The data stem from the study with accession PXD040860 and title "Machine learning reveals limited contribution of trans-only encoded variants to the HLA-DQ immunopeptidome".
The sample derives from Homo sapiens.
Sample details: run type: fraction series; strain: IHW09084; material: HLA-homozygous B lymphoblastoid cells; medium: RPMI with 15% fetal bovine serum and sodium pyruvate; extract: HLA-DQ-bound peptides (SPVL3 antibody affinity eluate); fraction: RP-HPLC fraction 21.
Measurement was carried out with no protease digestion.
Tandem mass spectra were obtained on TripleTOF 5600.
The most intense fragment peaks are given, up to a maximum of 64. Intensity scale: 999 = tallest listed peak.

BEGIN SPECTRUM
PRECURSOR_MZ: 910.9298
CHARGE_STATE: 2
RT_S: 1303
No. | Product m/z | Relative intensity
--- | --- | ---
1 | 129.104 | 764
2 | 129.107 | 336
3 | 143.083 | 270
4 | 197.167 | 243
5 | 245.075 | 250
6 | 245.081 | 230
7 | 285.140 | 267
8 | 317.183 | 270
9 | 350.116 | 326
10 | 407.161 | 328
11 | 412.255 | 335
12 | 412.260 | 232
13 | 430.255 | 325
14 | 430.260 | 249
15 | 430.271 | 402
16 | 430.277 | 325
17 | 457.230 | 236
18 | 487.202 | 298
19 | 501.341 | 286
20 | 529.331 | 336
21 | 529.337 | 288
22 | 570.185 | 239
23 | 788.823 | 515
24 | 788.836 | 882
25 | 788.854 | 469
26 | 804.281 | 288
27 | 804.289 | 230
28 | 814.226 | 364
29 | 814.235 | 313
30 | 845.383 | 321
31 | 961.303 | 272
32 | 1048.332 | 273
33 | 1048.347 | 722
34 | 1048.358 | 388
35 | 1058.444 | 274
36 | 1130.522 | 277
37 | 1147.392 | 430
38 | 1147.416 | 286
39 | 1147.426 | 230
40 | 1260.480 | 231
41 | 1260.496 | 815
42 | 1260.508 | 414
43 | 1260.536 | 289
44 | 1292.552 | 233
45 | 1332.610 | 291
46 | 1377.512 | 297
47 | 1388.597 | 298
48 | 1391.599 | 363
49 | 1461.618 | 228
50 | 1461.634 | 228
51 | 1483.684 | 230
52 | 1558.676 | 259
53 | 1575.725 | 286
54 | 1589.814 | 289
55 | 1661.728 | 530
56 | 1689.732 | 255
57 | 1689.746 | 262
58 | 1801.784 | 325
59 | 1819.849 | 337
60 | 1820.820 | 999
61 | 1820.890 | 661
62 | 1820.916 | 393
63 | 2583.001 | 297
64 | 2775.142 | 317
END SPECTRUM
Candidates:
1. STKLVSFHDDSDEDLL: very high
Mods: none
Precursor mass error: -1.4 ppm
Share of listed intensity explained: 21%
Protein: Cation-independent mannose-6-phosphate receptor (IGF2R, P11717)
Residues: 2474-2489
Protein's organism: Homo sapiens
What each peak is: [(317.183, "b3"), (412.255, "b4-H2O"), (430.271, "b4"), (501.341, "a5"), (529.337, "b5"), (788.836, "b14^2"), (845.383, "b15^2"), (1058.444, "y9"), (1292.552, "y11"), (1332.610, "b12"), (1391.599, "y12"), (1461.634, "b13"), (1558.676, "b14-H2O"), (1689.746, "b15")]